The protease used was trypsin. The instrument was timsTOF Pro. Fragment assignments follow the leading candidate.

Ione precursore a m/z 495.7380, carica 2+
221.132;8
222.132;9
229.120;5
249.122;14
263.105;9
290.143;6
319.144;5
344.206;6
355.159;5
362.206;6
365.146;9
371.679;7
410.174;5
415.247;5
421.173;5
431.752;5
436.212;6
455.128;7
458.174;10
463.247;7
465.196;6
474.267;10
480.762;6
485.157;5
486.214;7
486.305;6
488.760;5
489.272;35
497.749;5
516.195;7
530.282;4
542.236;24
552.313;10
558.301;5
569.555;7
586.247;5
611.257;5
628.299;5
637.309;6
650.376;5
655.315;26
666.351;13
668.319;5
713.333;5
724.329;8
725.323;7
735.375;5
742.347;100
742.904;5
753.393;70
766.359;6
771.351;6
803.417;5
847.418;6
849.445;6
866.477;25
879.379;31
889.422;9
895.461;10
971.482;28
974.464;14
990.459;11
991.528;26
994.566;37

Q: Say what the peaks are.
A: 221.132 -> a2; 249.122 -> b2; 263.105 -> y4-NH3++; 290.143 -> y2; 371.679 -> y6++; 410.174 -> y3-NH3; 436.212 -> y7-H2O++; 542.236 -> y4; 637.309 -> y5-H2O; 655.315 -> y5; 724.329 -> y6-H2O; 725.323 -> y6-NH3; 742.347 -> y6; 889.422 -> y7; 990.459 -> prec

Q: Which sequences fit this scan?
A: {"TFSIDHDR": "99%"}

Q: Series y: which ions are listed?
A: y2, y4, y5, y6 and y7.

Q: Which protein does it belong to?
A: Glucosylceramidase (SAMN05444388_101372, A0A1M5GE51), residues 151 to 158; the same sequence is also encoded elsewhere (other genes: 1).